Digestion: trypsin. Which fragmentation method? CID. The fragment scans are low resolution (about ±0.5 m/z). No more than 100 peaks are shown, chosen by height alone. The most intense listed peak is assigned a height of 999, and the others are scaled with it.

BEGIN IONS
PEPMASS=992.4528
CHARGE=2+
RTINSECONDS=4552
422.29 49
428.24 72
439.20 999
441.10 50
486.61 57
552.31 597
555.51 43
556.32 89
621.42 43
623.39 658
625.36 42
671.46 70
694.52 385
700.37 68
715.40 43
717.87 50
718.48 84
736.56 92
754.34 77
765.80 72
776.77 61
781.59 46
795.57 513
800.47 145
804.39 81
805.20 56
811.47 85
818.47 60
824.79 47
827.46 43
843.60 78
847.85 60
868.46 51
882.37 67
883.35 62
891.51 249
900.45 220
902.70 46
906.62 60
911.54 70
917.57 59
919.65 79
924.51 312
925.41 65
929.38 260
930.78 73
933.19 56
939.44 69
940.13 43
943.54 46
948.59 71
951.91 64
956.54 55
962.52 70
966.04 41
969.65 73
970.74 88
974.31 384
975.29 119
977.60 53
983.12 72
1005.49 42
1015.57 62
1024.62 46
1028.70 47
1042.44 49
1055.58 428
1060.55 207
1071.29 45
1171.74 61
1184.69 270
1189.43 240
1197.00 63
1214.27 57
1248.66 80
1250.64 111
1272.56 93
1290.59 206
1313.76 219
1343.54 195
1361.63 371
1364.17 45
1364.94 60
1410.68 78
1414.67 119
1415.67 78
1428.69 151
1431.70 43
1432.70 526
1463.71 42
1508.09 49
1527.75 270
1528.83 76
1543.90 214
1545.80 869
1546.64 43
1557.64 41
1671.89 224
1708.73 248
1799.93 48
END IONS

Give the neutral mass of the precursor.
1982.891 Da = 2 × (m/z − 1.00728).

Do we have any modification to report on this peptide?
Nope.

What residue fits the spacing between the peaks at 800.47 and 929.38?
Gap 128.91: glutamate (E), residue mass 129.04.

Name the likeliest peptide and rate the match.
AIQQDDEEMETAAIYTR (very high)

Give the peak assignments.
- 439.20: y3
- 552.31: y4
- 623.39: y5
- 694.52: y6
- 795.57: y7
- 924.51: y8
- 1055.58: y9
- 1184.69: y10
- 1313.76: y11
- 1428.69: y12
- 1543.90: y13
- 1671.89: y14
- 1799.93: y15
- 900.45: y15(2+)
- 556.32: b5
- 671.46: b6
- 800.47: b7
- 929.38: b8
- 1060.55: b9
- 1189.43: b10
- 1290.59: b11
- 1361.63: b12
- 1432.70: b13
- 1545.80: b14
- 1708.73: b15
- 422.29: y3-NH3
- 906.62: y8-H2O
- 1410.68: y12-H2O
- 891.51: y15-H2O(2+)
- 911.54: b8-H2O
- 1042.44: b9-H2O
- 1272.56: b11-H2O
- 1343.54: b12-H2O
- 1414.67: b13-H2O
- 1527.75: b14-H2O
- 925.41: y8 iso1
- 1546.64: b14 iso1

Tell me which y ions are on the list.
y3, y4, y5, y6, y7, y8, y9, y10, y11, y12, y13, y14 and y15.